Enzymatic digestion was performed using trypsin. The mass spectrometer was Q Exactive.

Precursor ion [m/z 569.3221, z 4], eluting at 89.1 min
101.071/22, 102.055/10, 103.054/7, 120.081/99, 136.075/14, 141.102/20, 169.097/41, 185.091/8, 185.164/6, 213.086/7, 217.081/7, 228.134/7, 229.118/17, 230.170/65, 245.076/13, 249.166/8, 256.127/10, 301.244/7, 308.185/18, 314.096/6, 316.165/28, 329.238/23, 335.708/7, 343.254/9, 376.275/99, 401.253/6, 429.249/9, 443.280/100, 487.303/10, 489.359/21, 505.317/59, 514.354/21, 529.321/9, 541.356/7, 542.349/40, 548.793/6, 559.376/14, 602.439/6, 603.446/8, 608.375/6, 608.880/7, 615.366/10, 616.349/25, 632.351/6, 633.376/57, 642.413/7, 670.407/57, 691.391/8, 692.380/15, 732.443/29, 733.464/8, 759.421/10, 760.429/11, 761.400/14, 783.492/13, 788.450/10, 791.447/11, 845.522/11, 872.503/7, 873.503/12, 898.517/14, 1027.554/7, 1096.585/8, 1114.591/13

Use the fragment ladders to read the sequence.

Precursor neutral mass is 2273.259 Da (m/z 569.3221, charge state 4+).

y ladder as read from the C-terminus, with water plus a proton (19.018) as the base:
y1 376.275: +357.257 = K(+229.16)
y2 505.317: +129.042 = E
y3 633.376: +128.059 = Q
y4 732.443: +99.067 = V
y5 845.522: +113.079 = L/I
The gap from the last y ion to the whole peptide (MH+) is 1428.74, which corresponds to an unassigned stretch

b ions, from the N-terminus, starting at a proton (1.007):
b1 329.238: +328.231 = V with the terminal +229.16
b2 443.280: +114.042 = N
b3 542.349: +99.069 = V
b4 670.407: +128.058 = Q
b5 783.492: +113.085 = L/I
b6 898.517: +115.025 = D
b7 1027.554: +129.037 = E
b8 1114.591: +87.037 = S

Across the two ladders, b 1114.591 to the complement of y 845.522: 315.16 = an unassigned stretch

That gives [+229.1629]-VNVQLDES<315.16>LVQEK[+229.1629]; these steps do not settle the rest. L is written for L/I.

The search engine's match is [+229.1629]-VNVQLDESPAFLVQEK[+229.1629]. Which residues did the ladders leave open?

PAF accounts for the 315.16 gap (calc. 315.158).
Peptide mass: 2273.267 Da (calculated).

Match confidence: 0.99
Fragment ions:
101.071	imm. Q
102.055	imm. E
120.081	imm. F
141.102	internal PA-CO
169.097	internal PA
185.091	internal SP
217.081	internal ES
228.134	internal VQ
229.118	internal LD
230.170	tag ion
245.076	internal DE
256.127	internal SPA
301.244	a1
308.185	y3-H2O^2
316.165	internal PAF
329.238	b1
376.275	y1
429.249	internal PAFL
443.280	b2
487.303	y2-H2O
505.317	y2
514.354	a3
542.349	b3
615.366	y3-H2O
616.349	y3-NH3
633.376	y3
642.413	a4
670.407	b4
732.443	y4
783.492	b5
845.522	y5
898.517	b6
1027.554	b7
1096.585	b8-H2O
1114.591	b8